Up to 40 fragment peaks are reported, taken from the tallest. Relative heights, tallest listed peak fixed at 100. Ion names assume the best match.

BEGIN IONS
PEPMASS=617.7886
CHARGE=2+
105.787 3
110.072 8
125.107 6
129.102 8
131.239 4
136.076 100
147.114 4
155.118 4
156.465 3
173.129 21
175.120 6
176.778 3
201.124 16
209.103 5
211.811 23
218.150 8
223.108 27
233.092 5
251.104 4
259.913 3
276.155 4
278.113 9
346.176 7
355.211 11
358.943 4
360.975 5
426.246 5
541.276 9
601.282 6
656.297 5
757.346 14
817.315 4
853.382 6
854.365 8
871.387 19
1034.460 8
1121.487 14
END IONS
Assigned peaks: 147.11 y(1) +K, 218.15 y(2) +A, 355.21 y(3) +H, 426.25 y(4) +A, 541.28 y(5) +D, 656.30 y(6) +D, 757.35 y(7) +T, 871.39 y(8) +N, 1034.46 y(9) +Y, 1121.49 y(10) +S, 201.12 b(2) +LS, 129.10 y(1)-H2O, 853.38 y(8)-H2O, 854.37 y(8)-NH3, 346.18 b(3)-H2O, 173.13 a(2), 209.10 internal AH, 223.11 internal SY-CO, 233.09 internal SY-H2O, 251.10 internal SY, 278.11 internal YN, 110.07 immonium H, 136.08 immonium Y
Leading candidate: LSYNTDDAHAK [secure]
Monoisotopic mass: 1233.5626 Da
Explained intensity: 80%
Bond coverage: 10 of 10
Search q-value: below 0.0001
From protein: Oligopeptide-binding protein OppA (oppA, P24141)
Taxon: Bacillus subtilis
Measured neutral mass: 1233.563 Da

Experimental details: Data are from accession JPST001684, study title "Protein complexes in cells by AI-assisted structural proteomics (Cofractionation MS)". Species of origin: Bacillus subtilis subsp. subtilis str. 168. Recorded for this sample: strain: 168. Proteolysis was carried out with trypsin. The mass spectrometer was Q Exactive.